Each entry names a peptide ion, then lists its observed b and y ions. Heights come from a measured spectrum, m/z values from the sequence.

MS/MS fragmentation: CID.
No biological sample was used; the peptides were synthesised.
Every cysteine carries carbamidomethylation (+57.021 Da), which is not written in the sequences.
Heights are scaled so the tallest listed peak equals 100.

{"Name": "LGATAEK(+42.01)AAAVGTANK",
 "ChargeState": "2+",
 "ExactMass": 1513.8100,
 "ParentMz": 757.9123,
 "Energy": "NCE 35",
 "mz_values": [261.1557, 332.1928, 343.1976, 414.2347, 433.2405, 490.2620, 513.2849, 543.2773, 551.2986, 586.8171, 589.3304, 627.8381, 637.3409, 660.3675, 672.8595, 684.8595, 701.3702, 713.3828, 731.4046, 784.4199, 802.4418, 855.4570, 926.4942, 972.5472, 1025.5626, 1082.5841, 1101.5898, 1172.6270, 1183.6317, 1254.6688, 1273.6747, 1368.7118],
 "intensity_values": [5, 8, 4, 5, 19, 100, 1, 7, 1, 2, 52, 1, 8, 57, 3, 2, 2, 20, 57, 21, 60, 28, 34, 36, 68, 17, 39, 20, 6, 4, 3, 4],
 "label": ["y2+", "y3+", "b4+", "b5+", "y4+", "y5+", "b11++", "b6+", "y11++", "y12++", "y6+", "b14++", "y13++", "y7+", "y14++", "b15++", "y15++", "b7+", "y8+", "b8+", "y9+", "b9+", "b10+", "y10+", "b11+", "b12+", "y11+", "y12+", "b13+", "b14+", "y13+", "b15+"]}

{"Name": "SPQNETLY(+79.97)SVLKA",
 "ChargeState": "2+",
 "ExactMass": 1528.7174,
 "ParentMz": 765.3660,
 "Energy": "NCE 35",
 "mz_values": [218.1499, 313.1506, 331.2340, 427.1936, 430.3024, 437.2277, 517.3344, 552.2728, 556.2361, 609.2943, 657.2839, 673.3236, 720.8422, 721.8500, 760.3641, 770.3679, 873.4481, 974.4958, 1013.3976, 1100.4296, 1103.5385, 1199.4980, 1217.5813, 1312.5820, 1345.6399],
 "intensity_values": [5, 4, 14, 15, 11, 1, 34, 3, 39, 2, 10, 31, 8, 39, 2, 3, 47, 100, 15, 10, 20, 26, 48, 64, 1],
 "label": ["y2+", "b3+", "y3+", "b4+", "y4+", "y7++", "y5+", "y9++", "b5+", "y10++", "b6+", "y11++", "b12++", "y12++", "y6+", "b7+", "y7+", "y8+", "b8+", "b9+", "y9+", "b10+", "y10+", "b11+", "y11+"]}

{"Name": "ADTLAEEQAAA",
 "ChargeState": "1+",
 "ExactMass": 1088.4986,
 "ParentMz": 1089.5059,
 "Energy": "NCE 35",
 "mz_values": [601.2828, 689.3101, 730.3254, 858.3840, 903.4418, 929.4211, 1000.4582, 1018.4688],
 "intensity_values": [2, 1, 7, 19, 1, 68, 100, 4],
 "label": ["b6+", "y7+", "b7+", "b8+", "y9+", "b9+", "b10+", "y10+"]}

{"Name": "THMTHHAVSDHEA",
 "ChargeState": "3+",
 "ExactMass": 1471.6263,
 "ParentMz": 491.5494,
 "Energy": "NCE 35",
 "mz_values": [219.0975, 239.1139, 356.1565, 370.1544, 373.1636, 408.6821, 433.1936, 458.2163, 471.1834, 501.7230, 552.2469, 558.2155, 559.2458, 608.2609, 617.7671, 627.7753, 657.2839, 686.2966, 728.3210, 745.3198, 865.3799, 1117.4844],
 "intensity_values": [3, 21, 5, 8, 29, 44, 27, 40, 18, 6, 13, 8, 17, 21, 100, 38, 23, 3, 19, 1, 3, 3],
 "label": ["y2+", "b2+", "y3+", "b3+", "b6++", "b7++", "y8++", "b8++", "y4+", "y9++", "y10++", "y5+", "b10++", "b5+", "y11++", "b11++", "y6+", "y12++", "y7+", "b6+", "y8+", "b10+"]}

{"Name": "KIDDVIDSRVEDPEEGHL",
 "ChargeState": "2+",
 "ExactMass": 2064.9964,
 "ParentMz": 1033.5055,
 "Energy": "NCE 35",
 "mz_values": [326.1823, 357.2133, 455.2249, 472.2402, 521.7800, 571.3086, 584.2675, 634.2993, 681.3203, 684.3926, 796.3472, 797.8890, 799.4196, 806.3967, 855.4025, 870.9180, 886.4517, 899.4287, 912.9160, 925.3898, 967.9581, 969.4580, 1024.4581, 1042.5527, 1141.6212, 1180.5593, 1267.5913, 1270.6637, 1382.6183, 1385.6907, 1495.7023, 1594.7708, 1611.7860, 1709.7977, 1740.8286, 1797.8501],
 "intensity_values": [2, 2, 6, 5, 3, 2, 1, 1, 76, 3, 9, 4, 22, 1, 8, 2, 2, 2, 3, 3, 53, 10, 14, 2, 3, 1, 27, 13, 5, 100, 3, 5, 3, 2, 5, 2],
 "label": ["y3+", "b3+", "y4+", "b4+", "b9++", "b5+", "y5+", "y11++", "y6+", "b6+", "y7+", "y14++", "b7+", "b14++", "y15++", "b15++", "b8+", "b16++", "y16++", "y8+", "b17++", "y17++", "y9+", "b9+", "b10+", "y10+", "y11+", "b11+", "y12+", "b12+", "y13+", "y14+", "b14+", "y15+", "b15+", "b16+"]}

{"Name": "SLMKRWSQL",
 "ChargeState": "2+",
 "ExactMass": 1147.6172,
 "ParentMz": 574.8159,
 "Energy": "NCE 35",
 "mz_values": [201.1234, 260.1605, 332.1638, 345.1901, 347.1925, 401.7233, 409.2376, 445.2393, 460.2588, 474.7578, 509.2686, 531.2999, 533.2719, 616.3599, 689.3729, 802.4393, 817.4679, 889.4713, 948.5084, 1017.5298],
 "intensity_values": [20, 12, 10, 5, 5, 5, 27, 15, 7, 100, 93, 29, 10, 22, 41, 15, 59, 22, 39, 5],
 "label": ["b2+", "y2+", "b3+", "y5++", "y3+", "b6++", "y6++", "b7++", "b4+", "y7++", "b8++", "y8++", "y4+", "b5+", "y5+", "b6+", "y6+", "b7+", "y7+", "b8+"]}

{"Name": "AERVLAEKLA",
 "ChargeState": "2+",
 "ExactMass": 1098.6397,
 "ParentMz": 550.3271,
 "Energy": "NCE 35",
 "mz_values": [201.0870, 203.1390, 331.2340, 357.1881, 449.2613, 450.2873, 456.2565, 460.2766, 505.8033, 514.8086, 531.3137, 569.3406, 640.3777, 769.4203, 897.5153, 899.5673],
 "intensity_values": [4, 5, 4, 1, 13, 10, 2, 2, 100, 19, 2, 10, 8, 26, 19, 6],
 "label": ["b2+", "y2+", "y3+", "b3+", "b8++", "y8++", "b4+", "y4+", "b9++", "y9++", "y5+", "b5+", "b6+", "b7+", "b8+", "y8+"]}

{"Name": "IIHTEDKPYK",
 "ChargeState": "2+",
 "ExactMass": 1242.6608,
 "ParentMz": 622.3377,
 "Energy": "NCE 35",
 "mz_values": [227.1754, 310.1761, 364.2343, 407.2289, 440.7242, 465.2820, 509.2536, 535.3239, 549.2849, 565.7957, 594.3246, 650.3508, 709.3515, 779.3934, 837.4465, 880.4411, 934.4993, 1017.5000, 1097.5626],
 "intensity_values": [2, 1, 17, 13, 1, 7, 100, 41, 7, 12, 10, 10, 36, 10, 10, 37, 1, 17, 6],
 "label": ["b2+", "y2+", "b3+", "y3+", "y7++", "b4+", "y8++", "y4+", "b9++", "y9++", "b5+", "y5+", "b6+", "y6+", "b7+", "y7+", "b8+", "y8+", "b9+"]}

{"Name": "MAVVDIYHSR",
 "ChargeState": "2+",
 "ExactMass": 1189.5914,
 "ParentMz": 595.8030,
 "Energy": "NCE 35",
 "mz_values": [175.1190, 203.0849, 262.1510, 302.1533, 338.1823, 395.6957, 399.2099, 401.2217, 445.2299, 494.7642, 516.2487, 530.2827, 562.2732, 629.3327, 675.3573, 790.3842, 792.3961, 889.4526, 929.4550, 988.5211, 1016.4870, 1059.5582],
 "intensity_values": [6, 20, 12, 42, 2, 5, 26, 8, 26, 77, 18, 36, 48, 8, 39, 100, 7, 77, 15, 18, 4, 6],
 "label": ["y1+", "b2+", "y2+", "b3+", "y5++", "y6++", "y3+", "b4+", "y7++", "y8++", "b5+", "y9++", "y4+", "b6+", "y5+", "y6+", "b7+", "y7+", "b8+", "y8+", "b9+", "y9+"]}

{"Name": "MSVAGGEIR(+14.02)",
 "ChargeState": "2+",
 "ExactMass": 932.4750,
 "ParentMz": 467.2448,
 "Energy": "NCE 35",
 "mz_values": [189.1346, 219.0798, 244.6450, 302.2187, 318.1482, 358.2085, 389.1853, 401.7245, 431.2613, 446.2068, 488.2827, 503.2282, 545.3042, 616.3413, 632.2708, 715.4097, 745.3549, 802.4418],
 "intensity_values": [11, 7, 1, 10, 13, 9, 19, 9, 11, 8, 12, 3, 56, 100, 4, 17, 3, 10],
 "label": ["y1+", "b2+", "y4++", "y2+", "b3+", "y7++", "b4+", "y8++", "y3+", "b5+", "y4+", "b6+", "y5+", "y6+", "b7+", "y7+", "b8+", "y8+"]}

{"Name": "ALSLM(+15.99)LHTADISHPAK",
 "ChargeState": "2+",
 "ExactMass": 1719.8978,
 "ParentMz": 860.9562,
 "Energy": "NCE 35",
 "mz_values": [272.1605, 315.2027, 385.2445, 419.7245, 452.2616, 470.2484, 532.2800, 535.2710, 538.7778, 539.2936, 595.3198, 635.3290, 645.3640, 652.3777, 668.8375, 703.8585, 725.3796, 752.3848, 767.4046, 768.8956, 782.4229, 787.9034, 825.4376, 838.4418, 883.4706, 939.4894, 954.5077, 1069.5347, 1076.5483, 1182.6188, 1189.6324, 1269.6508, 1336.6678, 1406.7097, 1536.7839, 1574.7996],
 "intensity_values": [3, 57, 3, 7, 11, 3, 13, 3, 3, 33, 8, 3, 8, 97, 13, 15, 25, 15, 36, 52, 46, 41, 16, 54, 20, 85, 18, 89, 100, 34, 48, 21, 15, 79, 3, 3],
 "label": ["b3+", "y3+", "b4+", "y8++", "y4+", "y9++", "b5+", "b10++", "y10++", "y5+", "y11++", "b12++", "b6+", "y6+", "y12++", "b13++", "y13++", "b14++", "y7+", "y14++", "b7+", "b15++", "y15++", "y8+", "b8+", "y9+", "b9+", "b10+", "y10+", "b11+", "y11+", "b12+", "y12+", "b13+", "y14+", "b15+"]}

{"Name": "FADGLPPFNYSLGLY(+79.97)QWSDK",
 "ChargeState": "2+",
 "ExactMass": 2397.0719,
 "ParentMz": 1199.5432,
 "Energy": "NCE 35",
 "mz_values": [504.2453, 845.4192, 899.3978, 906.3394, 947.9242, 959.4622, 1004.4662, 1019.4234, 1032.9769, 1076.4448, 1090.4905, 1122.5255, 1126.0090, 1189.5289, 1276.5609, 1322.6416, 1439.6243, 1492.7471, 1553.6672, 1700.7356, 1797.7883, 1894.8412],
 "intensity_values": [1, 1, 2, 4, 100, 1, 2, 2, 4, 9, 3, 3, 2, 2, 6, 4, 4, 2, 2, 1, 3, 12],
 "label": ["b5+", "b8+", "y14++", "y6+", "y15++", "b9+", "y16++", "y7+", "y17++", "y8+", "y18++", "b10+", "y19++", "y9+", "y10+", "b12+", "y11+", "b14+", "y12+", "y13+", "y14+", "y15+"]}